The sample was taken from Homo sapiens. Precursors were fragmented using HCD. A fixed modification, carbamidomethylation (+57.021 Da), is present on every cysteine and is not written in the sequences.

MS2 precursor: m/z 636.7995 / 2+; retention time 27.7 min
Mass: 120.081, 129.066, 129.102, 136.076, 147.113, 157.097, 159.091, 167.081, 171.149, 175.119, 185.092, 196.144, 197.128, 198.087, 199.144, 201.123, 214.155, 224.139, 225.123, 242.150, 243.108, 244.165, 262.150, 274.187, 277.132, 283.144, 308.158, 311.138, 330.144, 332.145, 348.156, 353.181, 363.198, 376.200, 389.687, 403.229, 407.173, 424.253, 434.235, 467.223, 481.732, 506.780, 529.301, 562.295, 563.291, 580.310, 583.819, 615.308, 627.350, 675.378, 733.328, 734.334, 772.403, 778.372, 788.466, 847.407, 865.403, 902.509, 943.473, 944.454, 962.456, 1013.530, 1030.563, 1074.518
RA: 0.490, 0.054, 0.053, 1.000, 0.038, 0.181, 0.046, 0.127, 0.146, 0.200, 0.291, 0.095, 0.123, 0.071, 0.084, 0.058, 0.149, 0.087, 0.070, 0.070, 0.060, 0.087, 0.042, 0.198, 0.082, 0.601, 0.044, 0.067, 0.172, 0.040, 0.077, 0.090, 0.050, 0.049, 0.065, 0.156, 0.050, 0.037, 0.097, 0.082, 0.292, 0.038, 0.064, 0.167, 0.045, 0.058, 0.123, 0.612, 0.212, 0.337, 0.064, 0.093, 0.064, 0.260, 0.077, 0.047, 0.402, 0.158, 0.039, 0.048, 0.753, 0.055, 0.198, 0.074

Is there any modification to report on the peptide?
No, nothing to report.

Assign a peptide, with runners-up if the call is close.
FYPSYPDEVR
Match confidence: 0.99

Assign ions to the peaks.
136.076 = imm Y, 962.456 = y8, 615.308 = y5, 283.144 = a2, 120.081 = imm F, 865.403 = y7, 481.732 = y8++, 185.092 = int. PS, 778.372 = y6, 175.119 = y1, 274.187 = y2, 157.097 = int. PS-CO, 330.144 = int. YPS-H2O, 403.229 = y3, 167.081 = int. PS-H2O, 348.156 = int. YPS, 311.138 = b2, 389.687 = y6++, 944.454 = y8-H2O, 308.158 = y5++

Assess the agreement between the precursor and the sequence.
Taking 636.7984 as the calculated m/z, the error equals +1.7 ppm.

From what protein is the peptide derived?
Arylsulfatase A (ARSA, P15289), residues 375 to 384.